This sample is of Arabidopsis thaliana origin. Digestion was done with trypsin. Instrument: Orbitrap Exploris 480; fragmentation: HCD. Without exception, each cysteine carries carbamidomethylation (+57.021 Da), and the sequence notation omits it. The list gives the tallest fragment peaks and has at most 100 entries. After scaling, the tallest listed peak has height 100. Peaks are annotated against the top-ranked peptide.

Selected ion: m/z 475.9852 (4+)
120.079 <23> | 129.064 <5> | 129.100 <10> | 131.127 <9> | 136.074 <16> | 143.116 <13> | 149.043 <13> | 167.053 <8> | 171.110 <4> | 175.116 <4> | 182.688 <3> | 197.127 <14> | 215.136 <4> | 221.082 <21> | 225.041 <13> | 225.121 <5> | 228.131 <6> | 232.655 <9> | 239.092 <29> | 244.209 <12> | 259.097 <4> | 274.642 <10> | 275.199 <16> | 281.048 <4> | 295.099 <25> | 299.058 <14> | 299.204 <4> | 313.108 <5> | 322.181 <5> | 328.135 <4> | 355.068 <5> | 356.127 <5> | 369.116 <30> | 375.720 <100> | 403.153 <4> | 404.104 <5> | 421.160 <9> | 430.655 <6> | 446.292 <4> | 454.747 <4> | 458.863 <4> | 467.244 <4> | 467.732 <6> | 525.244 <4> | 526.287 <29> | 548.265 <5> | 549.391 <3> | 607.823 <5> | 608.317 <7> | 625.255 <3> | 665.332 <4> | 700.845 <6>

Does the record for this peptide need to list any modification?
No, none.

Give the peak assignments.
526.287 (y8++) | 120.079 (F immonium) | 136.074 (Y immonium) | 274.642 (y4++) | 700.845 (y11++) | 607.823 (y9++) | 322.181 (y2+) | 225.121 (b2-H2O+) | 215.136 (a2+) | 665.332 (y10++) | 175.116 (y1+)

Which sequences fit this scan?
ELEEADYPLRHPEFR (prob. 99%)

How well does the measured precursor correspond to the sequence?
The computed m/z is 475.9852; the error is therefore +0.1 ppm.

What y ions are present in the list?
y1, y2, y4, y8, y9, y10 and y11.